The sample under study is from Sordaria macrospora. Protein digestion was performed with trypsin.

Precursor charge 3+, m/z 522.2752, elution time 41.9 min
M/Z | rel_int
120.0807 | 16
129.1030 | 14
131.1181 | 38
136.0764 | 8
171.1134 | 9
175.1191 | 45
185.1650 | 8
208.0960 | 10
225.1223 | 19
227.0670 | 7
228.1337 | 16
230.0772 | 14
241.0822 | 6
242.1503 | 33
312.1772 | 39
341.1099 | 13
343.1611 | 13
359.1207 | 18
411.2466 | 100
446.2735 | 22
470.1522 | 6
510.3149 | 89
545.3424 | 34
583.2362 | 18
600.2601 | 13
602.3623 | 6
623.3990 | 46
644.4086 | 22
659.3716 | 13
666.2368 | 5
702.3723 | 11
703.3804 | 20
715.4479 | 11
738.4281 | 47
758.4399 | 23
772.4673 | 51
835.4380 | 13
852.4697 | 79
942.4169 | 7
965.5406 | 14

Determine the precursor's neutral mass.
1563.804 Da, the result of (m/z minus 1.00728) times 3.

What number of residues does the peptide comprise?
13 residues.

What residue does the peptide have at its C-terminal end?
Arginine [R].

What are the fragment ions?
y1+ +R: 175.12
y2+ +H: 312.18
y3+ +V: 411.25
y4+ +V: 510.31
y5+ +L: 623.40
y6+ +D: 738.43
y7+ +N: 852.47
b2+ +LQ: 242.15
b5+ +EDN: 600.26
b8+ +LND: 942.42
y7-NH3+: 835.44
b2-NH3+: 225.12
b5-NH3+: 583.24
int(NL): 228.13
int(DN): 230.08
int(EDN-H2O): 341.11
int(DNL): 343.16
int(EDN): 359.12

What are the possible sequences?
LQEDNLNDLVVHR
ID confidence: 99%

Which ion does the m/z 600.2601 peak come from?
At m/z 600.2601: b5+, corresponding to the first 5 residues (LQEDN), charge 1+.

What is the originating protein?
Glutamine synthetase (SMACR_07837, A0A8S8ZSJ5), residues 241 to 253.

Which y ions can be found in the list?
y1, y2, y3, y4, y5, y6 and y7.